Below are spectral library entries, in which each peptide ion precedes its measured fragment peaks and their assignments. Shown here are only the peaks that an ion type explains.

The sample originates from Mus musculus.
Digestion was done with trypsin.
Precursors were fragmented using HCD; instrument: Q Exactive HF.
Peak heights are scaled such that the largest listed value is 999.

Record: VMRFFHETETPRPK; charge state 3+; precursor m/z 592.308
102.06; 231 imm E
110.07; 847 imm H
129.10; 354 y1-H2O
130.09; 203 y1-NH3
147.11; 281 y1
409.71; 999 b6++
474.23; 775 b7++
497.32; 559 y4
515.75; 198 b8-H2O++
524.76; 247 b8++
586.30; 593 p-H2O+++
598.37; 348 y5
653.36; 180 a5
681.35; 507 b5
727.41; 381 y6
818.42; 488 b6
828.45; 945 y7
838.42; 142 y13++
939.49; 142 y8-H2O
957.50; 346 y8
Match probability: 99%

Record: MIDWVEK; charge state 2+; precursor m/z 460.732
102.06; 68 imm E
104.05; 458 imm M
129.10; 298 y1-H2O
130.09; 180 y1-NH3
147.11; 362 y1
159.09; 109 imm W
201.12; 118 int(ID-CO)
217.14; 999 a2
229.12; 72 int(ID)
245.13; 68 b2
258.14; 169 y2-H2O
276.16; 249 y2
302.11; 290 int(DW)
375.22; 197 y3
401.18; 103 int(DWV)
415.20; 115 int(IDW)
561.30; 168 y4
676.33; 559 y5
789.41; 256 y6
Match probability: 99%